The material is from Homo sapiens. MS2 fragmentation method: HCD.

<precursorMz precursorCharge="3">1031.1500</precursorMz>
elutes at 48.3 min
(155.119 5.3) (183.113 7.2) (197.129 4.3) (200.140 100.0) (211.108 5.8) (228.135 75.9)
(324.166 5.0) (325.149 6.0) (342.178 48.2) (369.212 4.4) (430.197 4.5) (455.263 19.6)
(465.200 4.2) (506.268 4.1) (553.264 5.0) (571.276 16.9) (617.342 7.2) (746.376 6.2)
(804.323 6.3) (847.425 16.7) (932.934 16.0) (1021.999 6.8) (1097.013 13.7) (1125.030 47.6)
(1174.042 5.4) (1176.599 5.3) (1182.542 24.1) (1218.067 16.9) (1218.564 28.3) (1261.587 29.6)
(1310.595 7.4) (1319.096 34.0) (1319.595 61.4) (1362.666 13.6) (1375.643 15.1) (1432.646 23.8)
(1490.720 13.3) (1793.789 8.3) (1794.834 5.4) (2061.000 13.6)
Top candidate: NINLDSADGMPVASTDQWSELTEAERLQ(deam)
Posterior probability: 0.99
Calculated mass: 3090.4088 Da
Precursor error: +6.3 ppm
Bond coverage: 15 of 27
Taxon: Homo sapiens
Precursor neutral mass: 3090.428 Da
Peaks accounted for:
200.14: a2+
228.14: b2+
1319.60: y24++ isotope
342.18: b3+
1125.03: y20++
1319.10: y24++
1261.59: y23++
1218.56: y22++ isotope
1182.54: y21++
1432.65: y26++
455.26: b4+
571.28: PVASTD internal
1218.07: y22++
847.43: y7+
932.93: y16++
1375.64: y25++
1362.67: y11+
2061.00: y18+
1490.72: y12+
1793.79: y15+
1310.60: y24-NH3++
1022.00: y18-H2O++
746.38: y6+
325.15: b3-NH3+
211.11: b2-NH3+
1174.04: y21-NH3++
1176.60: y10+
553.26: b5-NH3+
324.17: b3-H2O+
430.20: NLDS internal
197.13: PV internal